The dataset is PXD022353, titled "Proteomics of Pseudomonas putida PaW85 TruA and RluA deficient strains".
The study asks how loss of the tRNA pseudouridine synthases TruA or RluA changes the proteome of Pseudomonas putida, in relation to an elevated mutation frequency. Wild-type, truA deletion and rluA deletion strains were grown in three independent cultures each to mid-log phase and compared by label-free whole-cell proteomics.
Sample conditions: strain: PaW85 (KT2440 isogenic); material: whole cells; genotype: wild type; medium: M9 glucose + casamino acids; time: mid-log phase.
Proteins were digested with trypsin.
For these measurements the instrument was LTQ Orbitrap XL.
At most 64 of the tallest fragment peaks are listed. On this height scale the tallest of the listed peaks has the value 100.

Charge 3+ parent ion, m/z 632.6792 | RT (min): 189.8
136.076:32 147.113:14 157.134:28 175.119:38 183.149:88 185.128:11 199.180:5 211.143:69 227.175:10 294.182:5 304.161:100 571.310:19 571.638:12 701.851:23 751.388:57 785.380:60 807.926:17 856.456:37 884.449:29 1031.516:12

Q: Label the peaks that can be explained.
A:
  147.113 y1 +K
  294.182 y2 +F
  785.380 y7
  884.449 y8 +V
  1031.516 y9 +F
  701.851 y13 2+
  751.388 y14 2+ +V
  807.926 y15 2+ +L
  856.456 y16 2+ +P
  185.128 b2 +LA
  571.310 y10-H2O 2+
  157.134 a2
  183.149 PL-CO internal
  211.143 PL internal
  136.076 Y immonium

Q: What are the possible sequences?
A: LAPLVGADKFVGAYEAFK [0.99]

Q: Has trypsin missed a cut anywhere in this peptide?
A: 1 missed, following K9.